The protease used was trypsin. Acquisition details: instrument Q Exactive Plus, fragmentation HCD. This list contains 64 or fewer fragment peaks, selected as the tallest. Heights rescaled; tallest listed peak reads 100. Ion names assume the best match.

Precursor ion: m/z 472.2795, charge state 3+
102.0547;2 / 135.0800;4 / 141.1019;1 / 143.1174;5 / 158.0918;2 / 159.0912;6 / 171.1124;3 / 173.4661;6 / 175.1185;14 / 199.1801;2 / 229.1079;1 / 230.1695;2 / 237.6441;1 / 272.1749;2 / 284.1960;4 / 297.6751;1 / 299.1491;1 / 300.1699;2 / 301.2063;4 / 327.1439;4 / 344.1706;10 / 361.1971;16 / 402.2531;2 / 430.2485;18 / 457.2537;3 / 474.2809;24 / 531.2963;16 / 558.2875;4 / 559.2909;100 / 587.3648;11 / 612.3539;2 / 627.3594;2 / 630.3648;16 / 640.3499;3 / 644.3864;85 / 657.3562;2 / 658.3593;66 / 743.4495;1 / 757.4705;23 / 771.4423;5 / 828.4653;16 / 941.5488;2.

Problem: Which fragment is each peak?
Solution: 175.1185: y(1), 361.1971: y(2), 474.2809: y(3), 237.6441: y(3)^2+, 587.3648: y(4), 644.3864: y(5), 757.4705: y(6), 301.2063: b(1), 430.2485: b(2), 559.2909: b(3), 658.3593: b(4), 771.4423: b(5), 828.4653: b(6), 941.5488: b(7), 158.0918: y(1)-NH3, 344.1706: y(2)-NH3, 457.2537: y(3)-NH3, 627.3594: y(5)-NH3, 640.3499: b(4)-H2O, 402.2531: a(2), 531.2963: a(3), 630.3648: a(4), 743.4495: a(5), 143.1174: LG-CO internal, 171.1124: LG internal, 272.1749: LW-CO internal, 284.1960: LGL internal, 300.1699: LW internal, 102.0547: Imm-E, 159.0912: Imm-W, 230.1695: cleaved tag

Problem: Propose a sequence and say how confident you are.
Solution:
1. [TMT6plex]-AEEVLGLLWR, 99%

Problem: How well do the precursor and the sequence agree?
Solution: The error is -1.1 ppm, given a calculated m/z of 472.2800.

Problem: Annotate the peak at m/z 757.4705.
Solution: Assignment for m/z 757.4705: y(6), i.e. the last 6 residues (LGLLWR), charge 1+.

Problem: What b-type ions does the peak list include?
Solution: b1, b2, b3, b4, b5, b6 and b7.